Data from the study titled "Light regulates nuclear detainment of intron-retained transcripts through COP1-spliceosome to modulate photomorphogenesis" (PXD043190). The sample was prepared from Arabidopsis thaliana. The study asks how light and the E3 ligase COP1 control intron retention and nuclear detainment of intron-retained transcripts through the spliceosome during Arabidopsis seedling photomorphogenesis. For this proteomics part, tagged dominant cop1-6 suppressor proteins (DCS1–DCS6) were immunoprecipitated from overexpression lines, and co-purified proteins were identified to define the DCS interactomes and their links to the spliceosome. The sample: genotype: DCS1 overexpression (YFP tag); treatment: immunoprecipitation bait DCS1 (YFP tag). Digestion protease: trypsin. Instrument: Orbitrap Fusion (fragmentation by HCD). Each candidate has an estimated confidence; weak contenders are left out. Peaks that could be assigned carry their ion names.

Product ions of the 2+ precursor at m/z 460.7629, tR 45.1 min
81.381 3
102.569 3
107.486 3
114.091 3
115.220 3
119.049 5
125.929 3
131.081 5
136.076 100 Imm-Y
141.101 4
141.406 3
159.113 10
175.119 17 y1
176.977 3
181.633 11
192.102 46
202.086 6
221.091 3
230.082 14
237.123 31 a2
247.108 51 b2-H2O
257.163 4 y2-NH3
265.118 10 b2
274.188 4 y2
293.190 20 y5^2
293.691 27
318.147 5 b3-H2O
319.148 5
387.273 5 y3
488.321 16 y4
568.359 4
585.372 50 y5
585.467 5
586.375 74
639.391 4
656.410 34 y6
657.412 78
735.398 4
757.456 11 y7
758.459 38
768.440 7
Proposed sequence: YTAPTLVR (firm)
Modifications: none; Elemental formula: C42H69N11O12; Calculated monoisotopic mass: 919.5127 Da; Precursor mass error: -1.6 ppm; Share of listed intensity explained: 49%; Backbone bonds with an ion: 7 of 7; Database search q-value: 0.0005; Precursor neutral mass: 919.511 Da; Specificity: one end was not made by the enzyme; Order not shown by the fragments: none